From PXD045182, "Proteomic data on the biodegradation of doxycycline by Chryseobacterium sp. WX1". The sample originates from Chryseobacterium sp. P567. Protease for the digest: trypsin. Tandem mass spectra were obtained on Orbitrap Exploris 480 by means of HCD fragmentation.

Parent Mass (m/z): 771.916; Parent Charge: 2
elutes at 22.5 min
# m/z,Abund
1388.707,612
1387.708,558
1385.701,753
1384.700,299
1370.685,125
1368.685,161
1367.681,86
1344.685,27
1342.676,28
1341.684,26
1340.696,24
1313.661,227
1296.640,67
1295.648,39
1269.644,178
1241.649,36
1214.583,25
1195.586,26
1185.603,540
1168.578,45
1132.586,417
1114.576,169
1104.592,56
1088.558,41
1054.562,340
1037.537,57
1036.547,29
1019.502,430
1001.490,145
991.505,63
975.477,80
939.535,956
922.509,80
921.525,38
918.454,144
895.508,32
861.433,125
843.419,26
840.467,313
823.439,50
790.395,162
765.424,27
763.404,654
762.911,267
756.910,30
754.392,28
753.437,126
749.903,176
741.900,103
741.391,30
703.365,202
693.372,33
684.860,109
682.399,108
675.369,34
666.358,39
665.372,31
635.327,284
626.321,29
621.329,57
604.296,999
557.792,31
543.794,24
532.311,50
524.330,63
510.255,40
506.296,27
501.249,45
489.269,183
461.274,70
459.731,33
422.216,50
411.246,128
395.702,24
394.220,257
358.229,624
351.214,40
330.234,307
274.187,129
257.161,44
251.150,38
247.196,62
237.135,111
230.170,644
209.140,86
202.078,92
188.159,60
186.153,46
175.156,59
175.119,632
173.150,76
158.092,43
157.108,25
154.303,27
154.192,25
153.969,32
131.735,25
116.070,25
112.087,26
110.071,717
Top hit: (tmt)-QMDVSAGTIHVR (99%)
Theoretical neutral mass: 1541.8187 Da
Explained intensity: 71%
Bonds covered: 11 of 11
Residues the ladder does not order: none
Marked peaks:
mz,ion
175.119,y1
274.187,y2
411.246,y3
524.330,y4
682.399,y6
753.437,y7
840.467,y8
939.535,y9
1054.562,y10
1185.603,y11
358.229,b1
489.269,b2
604.296,b3
703.365,b4
790.395,b5
861.433,b6
918.454,b7
1019.502,b8
1132.586,b9
1269.644,b10
635.327,b10^2+
684.860,b11^2+
157.108,y1-H2O
158.092,y1-NH3
257.161,y2-NH3
394.220,y3-NH3
665.372,y6-NH3
823.439,y8-NH3
921.525,y9-H2O
922.509,y9-NH3
1036.547,y10-H2O
1037.537,y10-NH3
1168.578,y11-NH3
843.419,b6-H2O
1001.490,b8-H2O
1114.576,b9-H2O
626.321,b10-H2O^2+
330.234,a1
461.274,a2
675.369,a4
991.505,a8
1104.592,a9
1241.649,a10
762.911,precursor-H2O^2+
763.404,precursor-NH3^2+
209.140,HV-CO internal
237.135,HV internal
251.150,IH internal
110.071,Imm-H
112.087,Imm-R-NH3
230.170,whole tag